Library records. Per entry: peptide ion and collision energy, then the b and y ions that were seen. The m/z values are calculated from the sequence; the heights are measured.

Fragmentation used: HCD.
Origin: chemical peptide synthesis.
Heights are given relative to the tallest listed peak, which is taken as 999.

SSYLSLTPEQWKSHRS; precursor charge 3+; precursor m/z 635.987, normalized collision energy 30
106.050 18 y_1
175.071 75 b_2
262.151 28 y_2
338.135 240 b_3
399.210 36 y_3
451.219 40 b_4
464.741 21 y_7^2
486.242 116 y_4
529.262 36 y_8^2
538.251 32 b_5
577.789 758 y_9^2
614.337 61 y_5
628.313 530 y_10^2
651.335 14 b_6
684.855 263 y_11^2
710.859 10 b_12^2
728.371 999 y_12^2
752.383 11 b_7
784.913 431 y_13^2
800.416 60 y_6
866.444 115 y_14^2
928.475 38 y_7
1057.517 24 y_8
1154.570 211 y_9
1255.618 27 y_10

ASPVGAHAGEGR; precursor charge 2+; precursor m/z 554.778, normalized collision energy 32
159.076 28 b_2
175.119 35 y_1
232.140 40 y_2
313.654 43 y_6^2
349.172 86 y_7^2
377.683 108 y_8^2
427.217 47 y_9^2
475.744 999 y_10^2
489.242 112 y_5
519.260 104 y_11^2
626.300 119 y_6
697.338 213 y_7
754.359 349 y_8
853.427 125 y_9
950.480 110 y_10

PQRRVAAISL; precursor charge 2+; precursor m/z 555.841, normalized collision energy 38
132.102 581 y_1
219.134 999 y_2
226.119 110 b_2
319.198 143 b_5^2
354.717 196 b_6^2
382.220 508 b_3
390.235 560 b_7^2
443.285 110 y_8^2
446.777 435 b_8^2
490.293 360 b_9^2
507.314 99 y_9^2
538.321 244 b_4
729.462 166 y_7

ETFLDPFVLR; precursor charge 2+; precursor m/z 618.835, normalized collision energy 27
175.119 30 y_1
231.098 84 b_2
288.203 57 y_2
316.200 90 y_5^2
373.713 14 y_6^2
378.166 85 b_3
387.271 27 y_3
430.255 2 y_7^2
491.250 16 b_4
503.790 26 y_8^2
534.340 25 y_4
554.313 6 y_9^2
606.277 23 b_5
631.393 999 y_5
746.420 512 y_6
850.398 3 b_7
859.504 221 y_7
949.467 2 b_8
1006.572 170 y_8
1107.620 5 y_9

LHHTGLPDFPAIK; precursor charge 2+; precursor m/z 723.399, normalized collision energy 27
147.113 74 y_1
251.150 563 b_2
260.197 75 y_2
388.209 247 b_3
428.287 179 y_4
489.257 92 b_4
509.759 27 b_9^2
546.278 42 b_5
558.285 32 b_10^2
575.355 317 y_5
593.804 127 b_11^2
598.327 999 y_11^2
650.346 66 b_12^2
659.362 210 b_6
666.857 220 y_12^2
787.435 315 y_7
871.442 127 b_8
900.519 40 y_8
957.540 271 y_9
1018.510 96 b_9
1058.588 399 y_10
1186.600 67 b_11
1195.647 586 y_11
1299.684 64 b_12

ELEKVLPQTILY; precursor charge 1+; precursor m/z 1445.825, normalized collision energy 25
500.271 48 b_4
599.340 152 b_5
712.424 691 b_6
734.408 999 y_6
809.477 38 b_7
847.492 268 y_7
937.535 110 b_8
1038.583 166 b_9
1074.656 82 y_9
1151.667 584 b_10
1203.698 30 y_10
1264.751 549 b_11
1316.782 31 y_11

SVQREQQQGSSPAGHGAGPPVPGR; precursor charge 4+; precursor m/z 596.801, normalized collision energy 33
165.100 50 y_3^2
175.119 219 y_1
187.108 440 b_2
232.140 96 y_2
311.687 77 y_6^2
329.193 662 y_3
364.688 117 b_6^2
390.544 56 y_13^3
428.717 292 b_7^2
471.267 98 b_4
472.757 197 y_10^2
492.746 119 b_8^2
501.267 204 y_11^2
525.314 193 y_5
536.786 92 y_12^2
585.312 931 y_13^2
588.279 166 b_18^3
600.310 165 b_5
622.367 253 y_6
628.828 473 y_14^2
672.344 271 y_15^2
679.389 428 y_7
690.679 228 y_21^3
700.855 999 y_16^2
728.369 886 b_6
733.365 832 y_22^3
750.426 201 y_8
764.884 123 y_17^2
807.447 548 y_9
856.427 330 b_7
1001.528 96 y_11